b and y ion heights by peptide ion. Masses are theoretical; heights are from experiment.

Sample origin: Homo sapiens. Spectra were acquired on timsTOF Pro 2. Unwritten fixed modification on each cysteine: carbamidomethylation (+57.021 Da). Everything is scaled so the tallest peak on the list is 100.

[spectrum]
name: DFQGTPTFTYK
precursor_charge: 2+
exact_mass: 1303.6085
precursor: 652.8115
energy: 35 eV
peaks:
(263.103,100) (b(2))
(549.230,38) (b(5))
(558.292,80) (y(4))
(659.340,56) (y(5))
(756.393,76) (y(6))
(857.440,43) (y(7))
(914.462,79) (y(8))
(1042.520,31) (y(9))

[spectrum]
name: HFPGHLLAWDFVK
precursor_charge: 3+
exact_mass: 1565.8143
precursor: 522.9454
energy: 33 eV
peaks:
(285.135,84) (b(2))
(288.638,40) (b(5)²⁺)
(345.180,28) (b(6)²⁺)
(393.250,28) (y(3))
(401.722,42) (b(7)²⁺)
(437.240,40) (b(8)²⁺)
(439.209,100) (b(4))
(508.277,37) (y(4))
(530.280,49) (b(9)²⁺)
(564.814,36) (y(9)²⁺)
(576.268,67) (b(5))
(587.793,88) (b(10)²⁺)
(641.851,63) (y(11)²⁺)
(661.327,27) (b(11)²⁺)
(689.352,21) (b(6))
(694.356,31) (y(5))
(715.385,4) (y(12)²⁺)
(765.393,55) (y(6))
(802.436,21) (b(7))
(873.473,31) (b(8))
(878.477,41) (y(7))
(991.561,47) (y(8))
(1174.579,13) (b(10))

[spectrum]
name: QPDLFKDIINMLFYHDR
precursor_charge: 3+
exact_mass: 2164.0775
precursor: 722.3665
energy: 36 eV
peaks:
(290.146,53) (y(2))
(491.234,57) (y(7)²⁺)
(590.268,65) (y(4))
(601.298,32) (b(5))
(737.337,100) (y(5))
(850.421,34) (y(6))
(981.461,34) (y(7))